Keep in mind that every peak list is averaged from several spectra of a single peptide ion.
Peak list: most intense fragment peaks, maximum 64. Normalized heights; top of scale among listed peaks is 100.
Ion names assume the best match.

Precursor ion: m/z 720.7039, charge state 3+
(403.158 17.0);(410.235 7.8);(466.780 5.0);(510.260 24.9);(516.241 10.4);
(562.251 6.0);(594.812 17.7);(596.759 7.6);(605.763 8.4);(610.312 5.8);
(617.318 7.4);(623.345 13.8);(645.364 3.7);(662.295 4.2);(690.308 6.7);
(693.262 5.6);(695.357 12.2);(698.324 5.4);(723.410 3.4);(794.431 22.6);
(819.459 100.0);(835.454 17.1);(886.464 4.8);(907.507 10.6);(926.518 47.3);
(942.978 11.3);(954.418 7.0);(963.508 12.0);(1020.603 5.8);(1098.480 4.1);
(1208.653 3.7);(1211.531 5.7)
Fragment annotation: 410.235 (y(7)++); 466.780 (y(8)++); 510.260 (y(4)); 623.345 (y(5)); 693.262 (b(8)); 819.459 (y(7)); 942.978 (b(19)++)
Putative peptide: AGFGGDTSLFSTSLPVLPHEK (90%)
Elemental formula: C98H150N24O31
Matched intensity: 40%
Bond coverage: 6 of 20
Order not fixed by the main ion series: A1-S8, L9-S13, P15-V16, P18-H19, E20-K21

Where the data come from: The sample was taken from Zea mays. Fragmentation: CID.